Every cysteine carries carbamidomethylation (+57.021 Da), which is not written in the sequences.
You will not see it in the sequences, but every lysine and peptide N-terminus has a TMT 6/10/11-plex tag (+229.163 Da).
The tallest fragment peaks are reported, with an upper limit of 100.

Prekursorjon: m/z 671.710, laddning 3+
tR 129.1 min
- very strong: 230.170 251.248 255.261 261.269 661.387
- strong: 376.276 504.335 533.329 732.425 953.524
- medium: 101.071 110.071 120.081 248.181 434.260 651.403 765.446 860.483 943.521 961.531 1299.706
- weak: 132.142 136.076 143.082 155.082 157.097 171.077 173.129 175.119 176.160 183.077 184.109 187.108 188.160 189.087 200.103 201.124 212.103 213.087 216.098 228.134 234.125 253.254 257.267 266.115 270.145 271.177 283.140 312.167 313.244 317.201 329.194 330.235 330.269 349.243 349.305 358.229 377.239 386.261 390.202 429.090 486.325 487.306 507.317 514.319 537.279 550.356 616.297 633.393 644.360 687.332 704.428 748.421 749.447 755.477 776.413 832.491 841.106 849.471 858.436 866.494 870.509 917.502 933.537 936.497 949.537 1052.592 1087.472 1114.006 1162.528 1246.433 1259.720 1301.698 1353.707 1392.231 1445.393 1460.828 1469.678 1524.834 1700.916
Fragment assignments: {"y1": 376.276, "y2": 504.335, "y3": 651.403, "y4": 765.446, "y5": 866.494, "y6": 953.524, "y7": 1052.592, "b1": 377.239, "b2": 434.260, "b3": 533.329, "b4": 661.387, "b5": 732.425, "b6": 860.483, "b7": 961.531, "y2-H2O": 486.325, "y2-NH3": 487.306, "y3-H2O": 633.393, "y4-NH3": 748.421, "y5-NH3": 849.471, "y6-NH3": 936.497, "b4-NH3": 644.360, "b7-H2O": 943.521, "a1": 349.243, "a5": 704.428, "a6": 832.491, "a7": 933.537, "int GV": 157.097, "int ST-H2O": 171.077, "int TV-CO": 173.129, "int VS": 187.108, "int ST": 189.087, "int QA": 200.103, "int TV": 201.124, "int TN": 216.098, "int VQ": 228.134, "immonium Q": 101.071, "immonium F": 120.081, "intact tag": 230.170}
Top candidate: FGVQAQTVSTNFQK
Match confidence: high, 99%
Modifications: only the fixed ones | Chemical formula: C85[13C]8H147N21[15N]2O26 | Calculated monoisotopic mass: 2012.1097 Da | Share of listed intensity explained: 55% | Taxon: Mytilus galloprovincialis | Observed mass: 2012.108 Da | Residues whose order the peaks leave open: none

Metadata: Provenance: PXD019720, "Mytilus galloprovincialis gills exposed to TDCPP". Sampled organism(s): Mytilus galloprovincialis. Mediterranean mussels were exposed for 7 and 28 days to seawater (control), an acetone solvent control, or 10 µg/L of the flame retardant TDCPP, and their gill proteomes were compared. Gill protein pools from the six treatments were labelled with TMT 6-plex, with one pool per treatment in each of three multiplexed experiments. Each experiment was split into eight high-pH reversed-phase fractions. Experimental condition: run type: fraction series; material: gills; mixed conditions: control, solvent control (acetone) and TDCPP 10 µg/L at 7 and 28 days; extract: high pH reversed-phase peptide fraction; fraction: fraction 8. Enzyme: trypsin. Which instrument? LTQ Orbitrap Elite.